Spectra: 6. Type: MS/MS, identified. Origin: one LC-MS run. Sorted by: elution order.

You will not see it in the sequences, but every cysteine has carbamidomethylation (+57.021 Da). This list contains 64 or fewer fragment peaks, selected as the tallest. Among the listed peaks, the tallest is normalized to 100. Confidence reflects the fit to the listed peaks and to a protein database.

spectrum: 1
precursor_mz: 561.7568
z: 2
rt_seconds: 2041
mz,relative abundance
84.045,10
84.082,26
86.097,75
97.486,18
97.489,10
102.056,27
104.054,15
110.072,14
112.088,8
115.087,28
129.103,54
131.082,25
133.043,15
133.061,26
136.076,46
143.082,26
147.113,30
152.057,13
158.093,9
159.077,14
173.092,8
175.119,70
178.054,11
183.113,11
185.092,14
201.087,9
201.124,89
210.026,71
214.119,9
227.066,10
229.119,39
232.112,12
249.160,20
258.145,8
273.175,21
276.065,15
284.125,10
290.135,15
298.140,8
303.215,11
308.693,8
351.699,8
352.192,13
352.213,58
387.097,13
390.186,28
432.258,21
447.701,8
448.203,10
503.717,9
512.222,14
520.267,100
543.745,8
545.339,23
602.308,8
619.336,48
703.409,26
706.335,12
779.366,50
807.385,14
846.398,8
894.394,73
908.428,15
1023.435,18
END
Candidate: VEDCVGCKR
Probability correct: 99%
Labelled peaks: 84.045 is E-H2O immonium, 84.082 is K-NH3 immonium, 102.056 is E immonium, 112.088 is R-NH3 immonium, 133.043 is C(cam) immonium, 158.093 is y1-NH3, 175.119 is y1, 201.124 is a2, 229.119 is b2, 303.215 is y2, 390.186 is y6²⁺, 447.701 is y7²⁺, 512.222 is y8²⁺, 520.267 is y4, 602.308 is y5-NH3, 619.336 is y5, 779.366 is y6, 894.394 is y7, 1023.435 is y8

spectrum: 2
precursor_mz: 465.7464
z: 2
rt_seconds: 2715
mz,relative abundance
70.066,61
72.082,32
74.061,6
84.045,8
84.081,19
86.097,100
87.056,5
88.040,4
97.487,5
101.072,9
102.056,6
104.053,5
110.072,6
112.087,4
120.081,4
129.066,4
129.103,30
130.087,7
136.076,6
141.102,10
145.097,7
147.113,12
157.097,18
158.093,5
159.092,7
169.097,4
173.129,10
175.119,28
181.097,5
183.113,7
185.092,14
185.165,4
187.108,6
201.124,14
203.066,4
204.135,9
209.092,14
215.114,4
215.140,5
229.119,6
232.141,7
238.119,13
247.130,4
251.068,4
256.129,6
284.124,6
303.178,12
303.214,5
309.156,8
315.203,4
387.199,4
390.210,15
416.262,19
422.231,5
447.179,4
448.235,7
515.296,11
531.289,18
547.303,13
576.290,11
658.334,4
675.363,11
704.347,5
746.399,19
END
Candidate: SPAQVCLR
Probability correct: 99%
Labelled peaks: 70.066 is P immonium, 72.082 is V immonium, 84.045 is Q-NH3 immonium, 86.097 is L/I immonium, 101.072 is Q immonium, 112.087 is R-NH3 immonium, 141.102 is int. PA-CO, 157.097 is a2, 158.093 is y1-NH3, 169.097 is int. PA, 175.119 is y1, 185.092 is b2, 238.119 is b3-H2O, 256.129 is b3, 422.231 is y7²⁺, 448.235 is y3, 547.303 is y4, 658.334 is y5-NH3, 675.363 is y5, 746.399 is y6

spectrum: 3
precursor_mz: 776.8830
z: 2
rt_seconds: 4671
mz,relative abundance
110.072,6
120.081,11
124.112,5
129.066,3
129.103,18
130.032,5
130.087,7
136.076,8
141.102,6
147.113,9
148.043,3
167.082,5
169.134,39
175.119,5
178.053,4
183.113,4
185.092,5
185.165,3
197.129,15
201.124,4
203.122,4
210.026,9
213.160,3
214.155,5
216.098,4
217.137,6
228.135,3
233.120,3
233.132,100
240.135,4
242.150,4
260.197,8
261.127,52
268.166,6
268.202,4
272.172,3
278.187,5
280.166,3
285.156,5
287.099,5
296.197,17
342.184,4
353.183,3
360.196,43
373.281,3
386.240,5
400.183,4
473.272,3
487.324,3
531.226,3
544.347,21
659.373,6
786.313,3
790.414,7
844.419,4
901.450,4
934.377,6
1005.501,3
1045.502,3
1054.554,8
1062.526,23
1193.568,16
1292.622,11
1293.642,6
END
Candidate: M(ox)IVMGSQMDGNLLK
Probability correct: 99%
Labelled peaks: 129.103 is y1-H2O, 130.087 is y1-NH3, 147.113 is y1, 185.165 is int. IV-CO, 197.129 is b2-CH4SO, 213.160 is int. IV, 216.098 is int. SQ, 228.135 is int. NL, 233.132 is a2, 260.197 is y2, 261.127 is b2, 285.156 is int. GNL, 287.099 is int. DGN, 296.197 is b3-CH4SO, 342.184 is b3-H2O, 360.196 is b3, 373.281 is y3, 400.183 is int. DGNL, 487.324 is y4, 544.347 is y5, 659.373 is y6, 790.414 is y7, 901.450 is y8-NH3, 1005.501 is y9, 1045.502 is y10-NH3, 1062.526 is y10, 1193.568 is y11

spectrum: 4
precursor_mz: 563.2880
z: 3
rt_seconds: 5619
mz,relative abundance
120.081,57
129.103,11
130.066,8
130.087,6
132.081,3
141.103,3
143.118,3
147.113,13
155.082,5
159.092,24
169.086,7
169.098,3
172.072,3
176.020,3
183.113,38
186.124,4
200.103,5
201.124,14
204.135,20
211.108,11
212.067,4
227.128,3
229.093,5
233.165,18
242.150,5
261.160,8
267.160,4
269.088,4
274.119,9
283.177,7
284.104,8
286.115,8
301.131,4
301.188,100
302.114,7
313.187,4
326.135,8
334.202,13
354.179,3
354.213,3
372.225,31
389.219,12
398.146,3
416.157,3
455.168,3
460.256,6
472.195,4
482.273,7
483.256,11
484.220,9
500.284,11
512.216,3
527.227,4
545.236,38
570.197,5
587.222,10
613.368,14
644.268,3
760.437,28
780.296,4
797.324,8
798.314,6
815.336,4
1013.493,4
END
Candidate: EVDWNNGIFLQAPGK
Probability correct: 99%
Labelled peaks: 120.081 is F immonium, 129.103 is y1-H2O, 130.087 is y1-NH3, 141.103 is int. AP-CO, 147.113 is y1, 155.082 is int. PG, 159.092 is W immonium, 169.098 is int. AP, 172.072 is int. NG, 186.124 is y2-H2O, 200.103 is int. QA, 201.124 is a2, 204.135 is y2, 211.108 is b2-H2O, 229.093 is int. NN, 233.165 is int. IF-CO, 242.150 is int. LQ, 261.160 is int. IF, 274.119 is int. DW-CO, 283.177 is y3-H2O, 286.115 is int. NNG, 301.131 is int. WN, 301.188 is y3, 302.114 is int. DW, 313.187 is int. LQA, 326.135 is b3-H2O, 354.179 is int. QAPG, 354.213 is y4-H2O, 372.225 is y4, 389.219 is int. FLQ, 416.157 is int. DWN, 460.256 is int. FLQA, 472.195 is int. WNNG, 483.256 is y5-NH3, 500.284 is y5, 512.216 is b4-H2O, 613.368 is y6, 644.268 is b5, 760.437 is y7, 797.324 is b7-H2O, 798.314 is b7-NH3, 815.336 is b7

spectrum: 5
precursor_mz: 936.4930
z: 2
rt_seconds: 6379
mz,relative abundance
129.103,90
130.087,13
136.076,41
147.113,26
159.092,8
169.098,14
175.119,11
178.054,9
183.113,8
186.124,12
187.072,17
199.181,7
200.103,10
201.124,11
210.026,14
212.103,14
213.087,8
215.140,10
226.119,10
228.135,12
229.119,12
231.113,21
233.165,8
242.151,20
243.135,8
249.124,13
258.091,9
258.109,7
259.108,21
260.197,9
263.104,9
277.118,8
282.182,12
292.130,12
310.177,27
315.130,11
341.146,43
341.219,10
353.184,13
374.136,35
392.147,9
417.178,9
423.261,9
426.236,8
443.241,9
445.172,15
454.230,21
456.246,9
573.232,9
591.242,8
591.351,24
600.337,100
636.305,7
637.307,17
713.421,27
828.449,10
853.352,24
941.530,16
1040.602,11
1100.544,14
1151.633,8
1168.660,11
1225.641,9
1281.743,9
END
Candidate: EFDAQIQVLDIPNEIK
Probability correct: 99%
Labelled peaks: 129.103 is y1-H2O, 130.087 is y1-NH3, 147.113 is y1, 249.124 is a2, 259.108 is b2-H2O, 260.197 is y2, 277.118 is b2, 315.130 is int. DAQ, 341.146 is int. PNE, 341.219 is int. IQV, 374.136 is b3-H2O, 392.147 is b3, 445.172 is b4-H2O, 454.230 is int. IPNE, 456.246 is int. QVLD, 573.232 is b5-H2O, 591.242 is b5, 600.337 is y5, 713.421 is y6, 828.449 is y7, 941.530 is y8, 1040.602 is y9, 1151.633 is y10-NH3, 1168.660 is y10, 1281.743 is y11

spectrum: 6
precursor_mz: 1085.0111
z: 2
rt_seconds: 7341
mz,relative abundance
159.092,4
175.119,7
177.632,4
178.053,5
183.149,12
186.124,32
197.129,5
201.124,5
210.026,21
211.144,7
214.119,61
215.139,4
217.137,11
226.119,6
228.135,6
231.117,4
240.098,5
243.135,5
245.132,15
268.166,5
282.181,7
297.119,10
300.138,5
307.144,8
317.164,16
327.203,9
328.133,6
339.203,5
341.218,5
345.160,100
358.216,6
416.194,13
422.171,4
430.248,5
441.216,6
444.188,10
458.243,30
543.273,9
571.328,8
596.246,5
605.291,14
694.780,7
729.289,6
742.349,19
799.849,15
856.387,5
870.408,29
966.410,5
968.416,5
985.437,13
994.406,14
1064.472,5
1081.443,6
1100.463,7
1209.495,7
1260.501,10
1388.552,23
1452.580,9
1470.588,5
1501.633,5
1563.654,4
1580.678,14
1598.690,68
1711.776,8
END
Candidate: NVILLPMGACDDGAHSQNEK
Probability correct: 90%
Labelled peaks: 186.124 is a2, 214.119 is b2, 327.203 is b3, 605.291 is y5, 694.780 is y13²⁺, 742.349 is y6, 870.408 is y8, 968.416 is y9-NH3, 985.437 is y9, 1100.463 is y10, 1260.501 is y11, 1388.552 is y13

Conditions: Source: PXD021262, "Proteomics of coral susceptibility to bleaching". Protease used: trypsin. Measured on Q Exactive (HCD).